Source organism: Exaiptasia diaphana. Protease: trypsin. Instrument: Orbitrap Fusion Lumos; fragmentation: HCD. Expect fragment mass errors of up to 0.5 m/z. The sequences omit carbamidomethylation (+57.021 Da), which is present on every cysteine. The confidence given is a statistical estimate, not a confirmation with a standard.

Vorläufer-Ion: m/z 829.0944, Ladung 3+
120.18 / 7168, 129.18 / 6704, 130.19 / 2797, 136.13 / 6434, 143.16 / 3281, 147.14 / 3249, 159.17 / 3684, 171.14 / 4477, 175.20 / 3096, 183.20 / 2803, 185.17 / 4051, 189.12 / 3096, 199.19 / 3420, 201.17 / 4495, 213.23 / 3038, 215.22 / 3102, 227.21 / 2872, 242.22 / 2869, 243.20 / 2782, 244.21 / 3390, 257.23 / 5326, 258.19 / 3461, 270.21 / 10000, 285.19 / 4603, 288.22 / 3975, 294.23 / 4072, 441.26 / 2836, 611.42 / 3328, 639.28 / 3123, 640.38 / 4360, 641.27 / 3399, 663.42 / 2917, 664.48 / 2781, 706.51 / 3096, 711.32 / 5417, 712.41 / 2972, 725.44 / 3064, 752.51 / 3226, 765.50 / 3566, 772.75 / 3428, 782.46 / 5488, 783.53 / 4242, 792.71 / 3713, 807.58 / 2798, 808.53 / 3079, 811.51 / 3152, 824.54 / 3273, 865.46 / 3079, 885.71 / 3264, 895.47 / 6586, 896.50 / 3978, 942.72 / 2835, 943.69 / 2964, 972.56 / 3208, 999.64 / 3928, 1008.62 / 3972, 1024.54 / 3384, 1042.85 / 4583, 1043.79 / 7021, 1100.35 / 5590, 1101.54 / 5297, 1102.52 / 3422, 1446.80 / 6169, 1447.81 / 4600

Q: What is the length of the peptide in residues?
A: The peptide has 23 residues.

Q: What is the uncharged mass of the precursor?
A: Mass (neutral) 2484.261 Da, computed as (m/z − 1.00728) × 3.

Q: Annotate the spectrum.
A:
147.14,y1 +K
294.23,y2 +F
640.38,y6
711.32,y7 +A
782.46,y8 +A
895.47,y9 +L
1008.62,y10 +L
1446.80,y14
792.71,y15++ +H
885.71,y16++ +W
999.64,y18++ +ID
189.12,b2 +ST
288.22,b3 +V
129.18,y1-H2O
171.14,b2-H2O
270.21,b3-H2O
942.72,y17++ or b18-H2O++
120.18,Imm-F
159.17,Imm-W
712.41,y7 M+1
896.50,y9 M+1
1447.81,y14 M+1

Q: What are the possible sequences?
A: STVLSIDWHPNNLLLAAGSSDFK (confidence 0.99)